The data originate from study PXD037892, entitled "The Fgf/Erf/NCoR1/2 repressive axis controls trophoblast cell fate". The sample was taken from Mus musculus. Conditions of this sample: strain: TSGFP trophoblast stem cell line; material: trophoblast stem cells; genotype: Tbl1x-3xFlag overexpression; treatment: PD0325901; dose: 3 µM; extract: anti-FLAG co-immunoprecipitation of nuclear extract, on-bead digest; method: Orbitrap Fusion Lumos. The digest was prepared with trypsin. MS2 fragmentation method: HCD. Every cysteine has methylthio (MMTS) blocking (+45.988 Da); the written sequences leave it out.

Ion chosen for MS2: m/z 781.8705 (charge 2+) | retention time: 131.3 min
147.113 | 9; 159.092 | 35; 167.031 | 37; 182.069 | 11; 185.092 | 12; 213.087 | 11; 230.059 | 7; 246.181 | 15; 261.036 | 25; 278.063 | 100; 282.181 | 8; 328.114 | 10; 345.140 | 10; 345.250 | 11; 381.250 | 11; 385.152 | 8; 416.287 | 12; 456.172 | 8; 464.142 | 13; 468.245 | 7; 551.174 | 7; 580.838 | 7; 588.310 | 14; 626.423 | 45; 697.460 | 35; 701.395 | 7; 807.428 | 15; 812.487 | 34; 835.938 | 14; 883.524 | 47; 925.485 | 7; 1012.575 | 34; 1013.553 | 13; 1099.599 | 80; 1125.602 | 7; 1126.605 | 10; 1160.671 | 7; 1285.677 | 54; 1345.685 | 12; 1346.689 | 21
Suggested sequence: CQWSEADAPLAVVK - 0.99
Modifications: only the fixed ones
Theoretical neutral mass: 1561.7269 Da
Mass error: -0.3 ppm
Intensity explained: 69%
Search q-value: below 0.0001
Measured neutral mass: 1561.726 Da
Marked peaks: 147.113: y1, 159.092: imm. W, 246.181: y2, 261.036: b2-NH3, 278.063: b2, 282.181: int APL, 345.250: y3, 381.250: int PLAV, 416.287: y4, 464.142: b3, 551.174: b4, 626.423: y6, 697.460: y7, 812.487: y8, 883.524: y9, 1012.575: y10, 1099.599: y11, 1285.677: y12
Probably co-isolated: DPDQTDGPGLGYLSSHIANVER (3+, m/z 781.04): 213.087: b2, 328.114: b3, 456.172: b4, 588.310: y5, 701.395: y6, 925.485: y8, 1125.602: y10, 1345.685: y12